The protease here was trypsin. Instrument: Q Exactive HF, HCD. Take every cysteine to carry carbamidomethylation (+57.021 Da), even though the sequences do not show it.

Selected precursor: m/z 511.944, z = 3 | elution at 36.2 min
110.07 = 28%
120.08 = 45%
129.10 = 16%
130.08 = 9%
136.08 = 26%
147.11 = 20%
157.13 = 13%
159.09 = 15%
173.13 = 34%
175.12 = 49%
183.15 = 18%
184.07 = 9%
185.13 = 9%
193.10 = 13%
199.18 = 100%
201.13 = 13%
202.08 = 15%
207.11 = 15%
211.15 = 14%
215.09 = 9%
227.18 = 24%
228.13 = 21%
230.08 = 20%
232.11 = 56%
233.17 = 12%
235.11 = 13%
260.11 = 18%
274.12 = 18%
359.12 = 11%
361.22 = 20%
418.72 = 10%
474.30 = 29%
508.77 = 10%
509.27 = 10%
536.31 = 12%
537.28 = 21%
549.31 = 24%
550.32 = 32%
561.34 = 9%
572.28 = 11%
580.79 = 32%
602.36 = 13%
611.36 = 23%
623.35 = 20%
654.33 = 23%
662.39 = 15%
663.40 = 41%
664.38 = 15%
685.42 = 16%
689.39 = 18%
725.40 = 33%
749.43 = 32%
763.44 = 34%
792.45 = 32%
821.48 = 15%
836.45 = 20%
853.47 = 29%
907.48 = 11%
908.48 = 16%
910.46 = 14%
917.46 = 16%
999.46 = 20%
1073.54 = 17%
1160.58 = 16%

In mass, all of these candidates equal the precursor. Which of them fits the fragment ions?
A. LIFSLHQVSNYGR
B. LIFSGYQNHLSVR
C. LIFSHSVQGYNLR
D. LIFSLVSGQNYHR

B fits best.

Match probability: 99%
What each peak is: 110.07 (immonium H), 120.08 (immonium F), 136.08 (immonium Y), 175.12 (y1), 199.18 (a2), 227.18 (b2), 361.22 (y3), 418.72 (y7-NH3++), 474.30 (y4), 508.77 (y8++), 509.27 (y8++ iso1), 537.28 (y9++), 572.28 (y10-NH3++), 580.79 (y10++), 611.36 (y5), 654.33 (y11++), 725.40 (y6), 853.47 (y7), 1073.54 (y9), 1160.58 (y10)